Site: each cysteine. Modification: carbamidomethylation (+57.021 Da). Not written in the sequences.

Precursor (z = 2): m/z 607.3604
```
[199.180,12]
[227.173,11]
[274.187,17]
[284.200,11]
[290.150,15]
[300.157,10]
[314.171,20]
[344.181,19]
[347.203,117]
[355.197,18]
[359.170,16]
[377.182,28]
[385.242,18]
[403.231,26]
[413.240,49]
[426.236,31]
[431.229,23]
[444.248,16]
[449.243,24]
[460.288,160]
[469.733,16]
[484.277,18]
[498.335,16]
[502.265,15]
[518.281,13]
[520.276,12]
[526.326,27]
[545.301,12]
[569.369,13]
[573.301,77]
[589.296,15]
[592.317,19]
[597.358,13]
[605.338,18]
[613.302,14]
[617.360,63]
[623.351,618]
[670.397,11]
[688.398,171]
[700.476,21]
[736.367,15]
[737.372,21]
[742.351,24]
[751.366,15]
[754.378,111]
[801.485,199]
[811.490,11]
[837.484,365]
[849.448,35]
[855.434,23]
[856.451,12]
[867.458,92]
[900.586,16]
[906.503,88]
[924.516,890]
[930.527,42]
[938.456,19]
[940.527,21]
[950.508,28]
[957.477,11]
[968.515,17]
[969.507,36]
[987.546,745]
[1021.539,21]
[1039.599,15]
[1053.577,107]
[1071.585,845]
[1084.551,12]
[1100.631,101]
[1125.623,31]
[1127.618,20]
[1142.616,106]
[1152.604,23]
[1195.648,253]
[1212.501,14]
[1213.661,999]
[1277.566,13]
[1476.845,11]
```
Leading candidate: LIGELAK[hydroxyisobutyryl]EVR
Probability: 0.90
PTMs: hydroxyisobutyrylation on K7; Formula: C54H96N14O17; Bond coverage: 9 of 9; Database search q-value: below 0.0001; Protein: Protein S100-A13 (S100a13, P97352); Protein positions: 79-88; Organism: Mus musculus; Neutral mass: 1212.706 Da
Labelled peaks: 274.19 (y2); 403.23 (y3); 617.36 (y4); 688.40 (y5); 801.49 (y6); 930.53 (y7); 987.55 (y8); 1100.63 (y9); 227.17 (b2); 284.20 (b3); 413.24 (b4); 526.33 (b5); 597.36 (b6); 811.49 (b7); 940.53 (b8); 1039.60 (b9); 670.40 (y5-H2O); 199.18 (a2); 385.24 (a4); 569.37 (a6); 300.16 (internal IGE); 314.17 (internal ELA)

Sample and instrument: The sample derives from Mus musculus. Kidney tissue ground in liquid nitrogen and lysed in 8 M urea with deacetylase inhibitors (NAM, TSA). Proteins reduced with DTT, alkylated with iodoacetamide and digested with trypsin. Lactyl-lysine peptides enriched, analysed by LC-MS/MS on a timsTOF Pro. Experimental condition: material: kidney. Digestion was done with trypsin. The mass spectrometer used for acquisition was timsTOF Pro. The peak lists were processed by MaxQuant, which moves fragments of known charge to their 1+ m/z.